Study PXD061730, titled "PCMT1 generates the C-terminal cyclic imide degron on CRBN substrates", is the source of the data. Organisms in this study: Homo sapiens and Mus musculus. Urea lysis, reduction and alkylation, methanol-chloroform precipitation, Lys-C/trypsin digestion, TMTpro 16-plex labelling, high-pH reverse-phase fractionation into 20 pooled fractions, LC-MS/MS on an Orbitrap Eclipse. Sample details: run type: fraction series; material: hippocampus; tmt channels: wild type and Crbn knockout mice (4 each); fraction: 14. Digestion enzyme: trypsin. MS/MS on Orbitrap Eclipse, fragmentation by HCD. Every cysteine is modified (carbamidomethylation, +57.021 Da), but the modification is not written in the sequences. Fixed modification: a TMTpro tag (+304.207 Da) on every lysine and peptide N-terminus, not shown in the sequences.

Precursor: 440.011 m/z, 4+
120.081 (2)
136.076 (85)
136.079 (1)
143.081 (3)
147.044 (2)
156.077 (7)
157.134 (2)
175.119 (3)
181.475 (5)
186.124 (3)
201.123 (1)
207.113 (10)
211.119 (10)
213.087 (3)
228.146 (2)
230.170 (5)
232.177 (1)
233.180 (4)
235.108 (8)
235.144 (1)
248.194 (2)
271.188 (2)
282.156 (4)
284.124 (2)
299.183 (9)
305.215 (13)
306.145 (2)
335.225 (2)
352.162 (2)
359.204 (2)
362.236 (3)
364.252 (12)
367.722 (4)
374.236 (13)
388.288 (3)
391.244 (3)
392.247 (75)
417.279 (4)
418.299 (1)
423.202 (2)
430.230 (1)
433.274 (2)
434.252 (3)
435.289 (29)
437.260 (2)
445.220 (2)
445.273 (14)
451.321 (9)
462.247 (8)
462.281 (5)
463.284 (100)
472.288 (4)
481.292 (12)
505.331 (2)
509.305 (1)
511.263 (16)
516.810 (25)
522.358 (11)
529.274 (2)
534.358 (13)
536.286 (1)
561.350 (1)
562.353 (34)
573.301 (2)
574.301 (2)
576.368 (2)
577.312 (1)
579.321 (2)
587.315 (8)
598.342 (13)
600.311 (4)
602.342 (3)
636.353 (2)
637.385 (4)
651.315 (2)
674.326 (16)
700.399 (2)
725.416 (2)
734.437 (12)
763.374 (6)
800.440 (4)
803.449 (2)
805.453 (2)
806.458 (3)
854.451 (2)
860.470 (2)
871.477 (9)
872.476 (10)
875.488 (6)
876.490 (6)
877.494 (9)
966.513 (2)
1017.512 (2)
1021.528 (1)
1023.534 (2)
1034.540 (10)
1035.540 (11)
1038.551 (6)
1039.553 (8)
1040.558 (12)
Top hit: SAVYAARPDAK - 0.99
Molecular formula: C66[13C]14H131N17[15N]4O22
Cleavages seen: 9 of 10
From protein: Alpha-adducin (Add1, Q9QYC0)
Location: 225-235
Protein's organism: Mus musculus
Measured neutral mass: 1756.015 Da
Termini: one end was not made by the enzyme
Residues whose order the peaks leave open: A6-R7
Peak annotations:
* 451.321 = y1
* 522.358 = y2
* 637.385 = y3
* 734.437 = y4
* 367.722 = y4(2+)
* 481.292 = y6(2+)
* 516.810 = y7(2+)
* 598.342 = y8(2+)
* 392.247 = b1
* 463.284 = b2
* 562.353 = b3
* 725.416 = b4
* 505.331 = y2-17
* 437.260 = y5-17(2+)
* 472.288 = y6-18(2+)
* 445.273 = b2-18
* 364.252 = a1
* 435.289 = a2
* 534.358 = a3
* 143.081 = internal-AA
* 207.113 = internal-YA-28
* 213.087 = internal-PD
* 228.146 = internal-AR
* 235.108 = internal-YA
* 284.124 = internal-PDA
* 299.183 = internal-AAR
* 306.145 = internal-YAA
* 462.247 = internal-YAAR
* 136.076 = imm. Y
* 305.215 = cleaved tag